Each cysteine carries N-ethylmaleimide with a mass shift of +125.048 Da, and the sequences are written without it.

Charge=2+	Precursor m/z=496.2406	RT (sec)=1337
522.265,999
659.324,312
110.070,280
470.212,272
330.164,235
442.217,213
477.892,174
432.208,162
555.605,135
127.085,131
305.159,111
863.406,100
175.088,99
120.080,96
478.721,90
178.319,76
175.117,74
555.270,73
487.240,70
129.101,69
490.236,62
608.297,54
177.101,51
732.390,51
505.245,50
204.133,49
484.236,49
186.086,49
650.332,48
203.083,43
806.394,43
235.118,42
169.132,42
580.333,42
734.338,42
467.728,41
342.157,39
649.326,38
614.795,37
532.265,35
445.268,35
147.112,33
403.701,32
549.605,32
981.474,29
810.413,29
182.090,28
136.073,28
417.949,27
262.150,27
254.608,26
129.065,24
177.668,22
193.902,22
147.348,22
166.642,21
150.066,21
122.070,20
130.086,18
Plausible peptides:
- GAGFHPYSR: very high, 99%
Modifications: none; Chemical formula: C45H62N14O12; Calculated monoisotopic mass: 990.4672 Da; Matched intensity: 62%; Bonds covered: 7 of 8; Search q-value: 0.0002; Precursor neutral mass: 990.467 Da
Fragment assignments: 110.070 is immonium H, 120.080 is immonium F, 129.065 is b2, 136.073 is immonium Y, 175.117 is y1, 186.086 is b3, 235.118 is HP internal, 262.150 is y2, 330.164 is y5++, 342.157 is GFH internal, 403.701 is y6++, 432.208 is y7++, 442.217 is a5, 467.728 is y8++, 470.212 is b5, 487.240 is parent-H2O++, 505.245 is y4-NH3, 522.265 is y4, 659.324 is y5, 806.394 is y6, 863.406 is y7

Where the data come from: The study's record names Yarrowia lipolytica and Rhodotorula toruloides. Sample conditions: strain: IFO0880; material: cells; method: label-free data-dependent acquisition, Orbitrap Fusion Lumos. Enzymatic digestion was performed using trypsin. Which fragmentation method? HCD.